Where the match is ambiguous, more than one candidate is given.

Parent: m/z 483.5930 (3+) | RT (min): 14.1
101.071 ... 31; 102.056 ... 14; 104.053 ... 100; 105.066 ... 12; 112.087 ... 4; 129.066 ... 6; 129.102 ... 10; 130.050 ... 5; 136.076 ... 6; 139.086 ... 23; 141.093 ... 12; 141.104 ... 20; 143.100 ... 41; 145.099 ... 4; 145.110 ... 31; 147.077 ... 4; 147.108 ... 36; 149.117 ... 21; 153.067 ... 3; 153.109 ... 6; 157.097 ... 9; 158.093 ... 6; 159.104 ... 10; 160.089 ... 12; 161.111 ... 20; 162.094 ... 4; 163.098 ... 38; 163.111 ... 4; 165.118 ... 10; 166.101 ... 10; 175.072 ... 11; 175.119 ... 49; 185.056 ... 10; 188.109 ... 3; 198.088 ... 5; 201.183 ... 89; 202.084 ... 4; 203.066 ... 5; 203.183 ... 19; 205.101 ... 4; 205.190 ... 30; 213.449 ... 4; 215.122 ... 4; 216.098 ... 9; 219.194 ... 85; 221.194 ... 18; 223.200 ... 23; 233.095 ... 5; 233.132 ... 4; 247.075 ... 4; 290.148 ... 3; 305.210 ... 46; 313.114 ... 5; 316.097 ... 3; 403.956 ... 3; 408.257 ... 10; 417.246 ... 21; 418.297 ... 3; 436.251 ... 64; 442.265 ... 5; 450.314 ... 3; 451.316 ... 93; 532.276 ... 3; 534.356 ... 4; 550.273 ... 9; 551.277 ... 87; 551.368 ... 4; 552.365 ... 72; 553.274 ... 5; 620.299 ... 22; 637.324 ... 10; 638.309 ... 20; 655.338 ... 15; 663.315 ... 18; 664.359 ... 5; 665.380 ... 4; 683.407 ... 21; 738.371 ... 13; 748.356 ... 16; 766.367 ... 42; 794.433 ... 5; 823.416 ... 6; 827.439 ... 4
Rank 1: (itraq8)-MDSQMTK(itraq8)
Posterior probability: 99%
Modifications: an iTRAQ 8-plex tag on the N-terminus and an iTRAQ 8-plex tag on K7
Elemental formula: C46[13C]14H105N15[15N]2O19S2
Calculated mass: 1447.7624 Da
Error: -3.6 ppm
Matched intensity: 42%
Bonds covered: 6 of 6
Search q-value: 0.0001
From protein: Syntaxin-1B (A0A3Q1HTA1)
Observed mass: 1447.757 Da
Residues whose order the peaks leave open: none
Peak identities:
104.053 imm. M
451.316 y1
551.277 b2
552.365 y2
436.251 b1
305.210 intact tag
766.367 b4
101.071 imm. Q
620.299 b3-H2O
683.407 y3
638.309 b3
748.356 b4-H2O
738.371 a4
408.257 a1
794.433 y4-NH3
534.356 y2-H2O

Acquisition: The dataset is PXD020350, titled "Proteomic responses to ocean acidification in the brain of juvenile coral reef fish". This sample is of Acanthochromis polyacanthus origin. Recorded for this sample: material: whole brain; time: juvenile, 5 weeks old; extract: protein, tryptic peptides, SCX fractionated; mixed channels: control and elevated CO2 (short-term, long-term, inter-generational) for sensitive and tolerant parental phenotypes. The digest was prepared with trypsin. Mass spectrometer: Q Exactive HF.